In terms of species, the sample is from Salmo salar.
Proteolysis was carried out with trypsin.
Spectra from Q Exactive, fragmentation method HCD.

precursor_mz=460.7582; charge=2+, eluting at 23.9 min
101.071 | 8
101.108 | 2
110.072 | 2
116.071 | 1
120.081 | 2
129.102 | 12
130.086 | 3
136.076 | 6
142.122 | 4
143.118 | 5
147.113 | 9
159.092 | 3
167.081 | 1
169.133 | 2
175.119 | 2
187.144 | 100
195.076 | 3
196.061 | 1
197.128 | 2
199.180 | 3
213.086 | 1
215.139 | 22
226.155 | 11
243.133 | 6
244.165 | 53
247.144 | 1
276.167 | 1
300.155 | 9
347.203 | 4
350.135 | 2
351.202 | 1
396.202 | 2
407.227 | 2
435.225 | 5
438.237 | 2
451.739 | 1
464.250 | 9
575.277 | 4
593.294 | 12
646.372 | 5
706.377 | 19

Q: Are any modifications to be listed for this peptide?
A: Modifications to report: none.

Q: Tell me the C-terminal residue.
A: K = lysine.

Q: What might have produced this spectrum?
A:
1) TLIEGYPK: very strong, 99%

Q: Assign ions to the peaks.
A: y1 147.11, y2 244.17, y3 407.23, y4 464.25, y5 593.29, y6 706.38, b2 215.14, y1-H2O 129.10, y1-NH3 130.09, y2-H2O 226.16, y5-H2O 575.28, b2-H2O 197.13, a2 187.14, int(IE) 243.13, int(IEG) 300.16, int(EGY) 350.14, immonium K 101.11, immonium Y 136.08

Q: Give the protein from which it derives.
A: Hemopexin (hpxb, A0A1S3MVQ2), residues 330 to 337.

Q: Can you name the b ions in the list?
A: b2.

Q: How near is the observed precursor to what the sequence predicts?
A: Since the calculated m/z is 460.7580, the error works out to +0.4 ppm.

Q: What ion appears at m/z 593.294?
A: The peak at m/z 593.294 is y5: the last 5 residues (EGYPK), charge 1+.